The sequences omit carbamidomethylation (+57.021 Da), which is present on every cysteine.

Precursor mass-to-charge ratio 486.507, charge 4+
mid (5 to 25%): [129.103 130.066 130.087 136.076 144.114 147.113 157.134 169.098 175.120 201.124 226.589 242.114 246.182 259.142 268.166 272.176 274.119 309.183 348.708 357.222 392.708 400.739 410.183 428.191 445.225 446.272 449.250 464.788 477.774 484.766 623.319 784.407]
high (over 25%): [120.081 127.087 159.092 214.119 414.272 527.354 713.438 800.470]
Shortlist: {"M(ox)GLSDKDIVALSGGHTLGR": "90%"}
Modifications: oxidation on M1 | Calculated mass: 1941.9942 Da | Backbone bonds with an ion: 6 of 18 | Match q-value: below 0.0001 | Precursor neutral mass: 1941.999 Da | Order not fixed by the main ion series: M1-V9, S12-G13, G14-H15, T16-G18
Assignments: 175.120 (y1), 446.272 (y4), 214.119 (y6^3), 784.407 (y8), 392.708 (y8^2), 449.250 (y9^2), 484.766 (y10^2), 623.319 (y6-NH3)

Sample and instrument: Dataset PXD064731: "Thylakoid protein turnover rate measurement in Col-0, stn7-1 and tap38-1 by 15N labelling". Material from Arabidopsis thaliana was analysed. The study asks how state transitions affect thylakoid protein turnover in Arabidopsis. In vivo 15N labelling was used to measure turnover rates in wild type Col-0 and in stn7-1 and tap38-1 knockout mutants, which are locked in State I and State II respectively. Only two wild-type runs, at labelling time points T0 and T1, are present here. The sample: strain: Col-0; genotype: wild type; treatment: 15N metabolic labelling. Cleaved with trypsin. Spectra from Orbitrap Exploris 240, fragmentation method HCD.